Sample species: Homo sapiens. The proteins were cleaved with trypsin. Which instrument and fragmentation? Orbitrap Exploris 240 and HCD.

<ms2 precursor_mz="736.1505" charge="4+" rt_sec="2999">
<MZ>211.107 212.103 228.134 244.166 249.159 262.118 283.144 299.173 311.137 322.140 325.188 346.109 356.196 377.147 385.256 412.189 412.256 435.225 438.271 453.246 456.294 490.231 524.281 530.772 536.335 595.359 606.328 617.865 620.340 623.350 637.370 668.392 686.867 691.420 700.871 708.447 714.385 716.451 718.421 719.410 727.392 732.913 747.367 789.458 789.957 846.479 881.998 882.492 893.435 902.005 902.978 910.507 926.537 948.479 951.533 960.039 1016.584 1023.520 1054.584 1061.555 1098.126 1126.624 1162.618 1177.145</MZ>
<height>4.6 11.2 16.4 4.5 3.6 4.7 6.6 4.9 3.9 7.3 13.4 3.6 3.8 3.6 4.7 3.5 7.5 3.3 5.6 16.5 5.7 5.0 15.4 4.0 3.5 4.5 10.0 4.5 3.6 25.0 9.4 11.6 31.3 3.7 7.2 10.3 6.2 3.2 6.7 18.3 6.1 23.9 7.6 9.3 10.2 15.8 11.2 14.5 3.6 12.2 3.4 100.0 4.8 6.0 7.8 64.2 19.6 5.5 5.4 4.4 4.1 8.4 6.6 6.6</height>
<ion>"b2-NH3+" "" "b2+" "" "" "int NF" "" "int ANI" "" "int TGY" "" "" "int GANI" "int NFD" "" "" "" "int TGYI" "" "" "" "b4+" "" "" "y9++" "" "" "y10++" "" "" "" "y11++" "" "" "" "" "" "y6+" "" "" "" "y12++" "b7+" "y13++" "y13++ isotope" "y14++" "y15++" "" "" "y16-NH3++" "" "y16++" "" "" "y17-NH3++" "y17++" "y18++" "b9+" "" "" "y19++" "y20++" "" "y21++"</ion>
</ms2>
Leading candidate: INFDVTGYIVGANIETYLLEKSRAVR
Probability correct: 99%
Modified residues: none; Error: +0.7 ppm; Share of listed intensity explained: 56%; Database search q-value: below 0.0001; Species: Homo sapiens; Precursor neutral mass: 2940.573 Da; Stretches of unproven order: I1-N2, F3-D4, L18-E20, K21-R26